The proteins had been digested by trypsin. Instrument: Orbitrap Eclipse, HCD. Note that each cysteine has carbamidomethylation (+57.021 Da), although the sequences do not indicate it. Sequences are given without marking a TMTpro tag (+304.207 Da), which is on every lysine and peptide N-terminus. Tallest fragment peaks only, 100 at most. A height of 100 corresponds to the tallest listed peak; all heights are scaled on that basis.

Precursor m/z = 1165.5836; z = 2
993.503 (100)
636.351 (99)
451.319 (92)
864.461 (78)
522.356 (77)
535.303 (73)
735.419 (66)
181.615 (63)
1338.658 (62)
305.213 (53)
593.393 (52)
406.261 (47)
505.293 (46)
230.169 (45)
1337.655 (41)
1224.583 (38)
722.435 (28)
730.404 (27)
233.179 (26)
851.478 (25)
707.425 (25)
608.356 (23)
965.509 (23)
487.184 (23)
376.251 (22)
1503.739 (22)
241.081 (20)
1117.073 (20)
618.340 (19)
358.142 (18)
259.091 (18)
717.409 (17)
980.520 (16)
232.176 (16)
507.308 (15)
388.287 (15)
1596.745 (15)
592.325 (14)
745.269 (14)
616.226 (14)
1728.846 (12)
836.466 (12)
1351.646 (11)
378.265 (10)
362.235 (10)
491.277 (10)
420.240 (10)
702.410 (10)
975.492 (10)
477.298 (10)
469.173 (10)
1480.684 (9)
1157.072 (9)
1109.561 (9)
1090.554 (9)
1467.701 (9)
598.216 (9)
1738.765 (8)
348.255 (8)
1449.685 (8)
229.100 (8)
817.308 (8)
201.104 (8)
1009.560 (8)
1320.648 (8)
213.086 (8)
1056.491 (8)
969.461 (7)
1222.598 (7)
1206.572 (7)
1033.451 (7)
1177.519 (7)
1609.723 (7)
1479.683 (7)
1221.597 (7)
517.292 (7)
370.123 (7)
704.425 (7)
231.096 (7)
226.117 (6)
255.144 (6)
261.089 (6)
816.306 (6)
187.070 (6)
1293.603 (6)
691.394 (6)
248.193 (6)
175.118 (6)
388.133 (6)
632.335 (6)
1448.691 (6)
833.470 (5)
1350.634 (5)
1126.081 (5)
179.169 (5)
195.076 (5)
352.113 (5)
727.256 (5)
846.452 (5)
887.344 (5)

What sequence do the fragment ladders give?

Precursor neutral mass is 2329.153 Da (m/z 1165.5836, charge state 2+).

The y-ion series, read from the C-terminus, with a start of 19.018 (water plus a proton):
y1 451.319: +432.301 = K(+304.21)
y2 522.356: +71.037 = A
y3 593.393: +71.037 = A
y4 722.435: +129.042 = E
y5 851.478: +129.043 = E
y6 980.520: +129.042 = E
y7 1109.561: +129.041 = E
y9 1337.655: +228.094 = a gap consistent with D + L/I, or E + V, or M + P, or N + N
MH+ minus the last y ion: 992.50 = a gap of unknown composition

b-ion series, N-terminus onward, starting at 1.007 (a proton):
b1 406.261: +405.254 = T with the terminal +304.21
b2 535.303: +129.042 = E
b3 636.351: +101.048 = T
b4 735.419: +99.068 = V
b5 864.461: +129.042 = E
b6 993.503: +129.042 = E
b7 1090.554: +97.051 = P
b8 1221.597: +131.043 = M
b9 1350.634: +129.037 = E
b10 1479.683: +129.049 = E

The matching sequence is TETVEEPMEEEEAAK, which has a calculated mass of 2329.149 Da.

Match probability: 0.99
Peak assignments: 451.319 y1; 522.356 y2; 593.393 y3; 722.435 y4; 851.478 y5; 980.520 y6; 1109.561 y7; 1337.655 y9; 406.261 b1; 535.303 b2; 636.351 b3; 735.419 b4; 864.461 b5; 993.503 b6; 1090.554 b7; 1221.597 b8; 1350.634 b9; 1479.683 b10; 704.425 y4-H2O; 833.470 y5-H2O; 1222.598 y8-H2O; 1448.691 y10-H2O; 517.292 b2-H2O; 618.340 b3-H2O; 717.409 b4-H2O; 846.452 b5-H2O; 975.492 b6-H2O; 378.265 a1; 507.308 a2; 608.356 a3; 707.425 a4; 836.466 a5; 965.509 a6; 1157.072 prec-NH3 2+; 201.104 internal PM-CO; 213.086 internal ET-H2O; 229.100 internal PM; 231.096 internal ET; 241.081 internal EE-H2O; 259.091 internal EE; 261.089 internal ME; 358.142 internal EPM; 370.123 internal EEE-H2O; 388.133 internal EEE; 487.184 internal EEPM; 616.226 internal PMEEE; 745.269 internal PMEEEE; 305.213 whole tag; 1338.658 y9 M+1; 1449.685 y10-H2O M+1; 1480.684 b10 M+1